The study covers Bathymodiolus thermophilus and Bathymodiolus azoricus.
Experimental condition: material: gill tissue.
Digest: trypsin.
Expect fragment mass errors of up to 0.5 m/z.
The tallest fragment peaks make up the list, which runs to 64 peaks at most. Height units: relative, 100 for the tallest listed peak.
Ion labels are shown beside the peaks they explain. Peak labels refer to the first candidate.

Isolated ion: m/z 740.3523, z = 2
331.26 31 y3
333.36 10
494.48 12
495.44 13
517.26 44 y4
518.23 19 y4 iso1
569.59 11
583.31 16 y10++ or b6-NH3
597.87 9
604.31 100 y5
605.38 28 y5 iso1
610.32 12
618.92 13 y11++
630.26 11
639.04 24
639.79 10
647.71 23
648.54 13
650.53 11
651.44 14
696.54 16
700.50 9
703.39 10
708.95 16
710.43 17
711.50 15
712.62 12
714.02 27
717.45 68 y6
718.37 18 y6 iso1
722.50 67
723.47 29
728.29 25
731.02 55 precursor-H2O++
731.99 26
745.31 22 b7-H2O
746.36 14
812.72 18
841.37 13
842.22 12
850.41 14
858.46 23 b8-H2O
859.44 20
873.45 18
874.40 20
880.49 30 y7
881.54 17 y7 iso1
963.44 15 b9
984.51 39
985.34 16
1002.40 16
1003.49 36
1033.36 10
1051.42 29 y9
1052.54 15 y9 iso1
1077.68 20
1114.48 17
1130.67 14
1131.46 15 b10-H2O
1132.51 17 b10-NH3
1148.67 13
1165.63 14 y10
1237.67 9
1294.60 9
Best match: ENANGNYLSWGVR, 70%; else ENANGNYISWGVR, 30%
Mass alone cannot separate the I and L versions.
Precursor neutral mass: 1478.690 Da